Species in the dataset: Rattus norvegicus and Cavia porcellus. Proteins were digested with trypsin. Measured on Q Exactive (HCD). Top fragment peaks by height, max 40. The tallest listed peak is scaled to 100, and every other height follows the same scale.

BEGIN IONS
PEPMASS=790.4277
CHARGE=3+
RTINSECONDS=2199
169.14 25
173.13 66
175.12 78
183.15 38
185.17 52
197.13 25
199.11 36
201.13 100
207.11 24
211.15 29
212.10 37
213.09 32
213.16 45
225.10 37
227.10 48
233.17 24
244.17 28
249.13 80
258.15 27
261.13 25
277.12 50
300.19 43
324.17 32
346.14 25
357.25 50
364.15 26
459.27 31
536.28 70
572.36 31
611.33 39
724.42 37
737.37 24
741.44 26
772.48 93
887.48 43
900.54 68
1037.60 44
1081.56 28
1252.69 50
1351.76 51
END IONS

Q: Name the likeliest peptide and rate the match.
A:
- FESAFLSHVVSQHQSLLGNIR (high, 99%)

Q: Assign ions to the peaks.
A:
- y1, 175.12
- a2, 249.13
- b2, 277.12
- int. SHV, 324.17
- b3-H2O, 346.14
- b3, 364.15
- y4, 459.27
- y5, 572.36
- y7, 772.48
- y8, 900.54
- y9, 1037.60
- y11, 1252.69
- y12, 1351.76

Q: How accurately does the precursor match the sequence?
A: From the calculated m/z, 790.4169, an error of +13.7 ppm follows.

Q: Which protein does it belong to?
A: ATP synthase F(1) complex subunit alpha, mitochondrial (Atp5f1a, P15999, Rattus norvegicus), residues 507 to 527; number of other genes with the same peptide: 1.

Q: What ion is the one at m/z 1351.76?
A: m/z 1351.76 = y12; the last 12 residues (VSQHQSLLGNIR), charge 1+.